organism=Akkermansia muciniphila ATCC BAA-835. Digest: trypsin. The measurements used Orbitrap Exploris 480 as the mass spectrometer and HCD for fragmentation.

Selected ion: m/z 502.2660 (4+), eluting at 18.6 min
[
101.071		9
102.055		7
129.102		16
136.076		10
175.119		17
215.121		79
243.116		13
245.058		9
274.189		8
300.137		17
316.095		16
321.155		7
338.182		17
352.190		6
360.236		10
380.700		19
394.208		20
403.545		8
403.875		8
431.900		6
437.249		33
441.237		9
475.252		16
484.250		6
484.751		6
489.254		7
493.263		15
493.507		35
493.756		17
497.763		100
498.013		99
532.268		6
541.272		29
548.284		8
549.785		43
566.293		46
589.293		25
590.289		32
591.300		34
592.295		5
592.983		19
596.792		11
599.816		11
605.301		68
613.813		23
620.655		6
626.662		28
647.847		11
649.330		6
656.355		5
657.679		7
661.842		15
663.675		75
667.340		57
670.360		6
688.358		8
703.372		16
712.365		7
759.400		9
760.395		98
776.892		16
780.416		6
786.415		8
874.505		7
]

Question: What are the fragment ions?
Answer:
mz,ion
175.119,y(1) +R
338.182,y(2) +Y
437.249,y(3) +V
566.293,y(4) +E
667.340,y(5) +T
780.416,y(6) +L
592.983,y(14)^3+
626.662,y(15)^3+ +T
549.785,b(9)^2+
613.813,b(10)^2+ +Q
670.360,b(11)^2+ +L
321.155,y(2)-NH3
548.284,y(4)-H2O
649.330,y(5)-H2O
484.250,b(8)-NH3^2+
541.272,b(9)-NH3^2+
605.301,b(10)-NH3^2+
661.842,b(11)-NH3^2+
712.365,b(12)-NH3^2+
776.892,b(13)-NH3^2+
101.071,a(1)
497.763,prec-H2O^4+
498.013,prec-NH3^4+
102.055,imm. E
136.076,imm. Y
484.751,b(8)-NH3^2+ isotope

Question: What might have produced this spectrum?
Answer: QTAIRERENQLTEVYR (prob. 0.99)

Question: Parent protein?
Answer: Uncharacterized protein (Amuc_1473, B2UL22), residues 259 to 274.

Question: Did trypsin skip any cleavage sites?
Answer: 2; cleavage was missed after R5 and R7.

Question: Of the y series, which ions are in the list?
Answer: y1, y2, y3, y4, y5, y6, y14 and y15.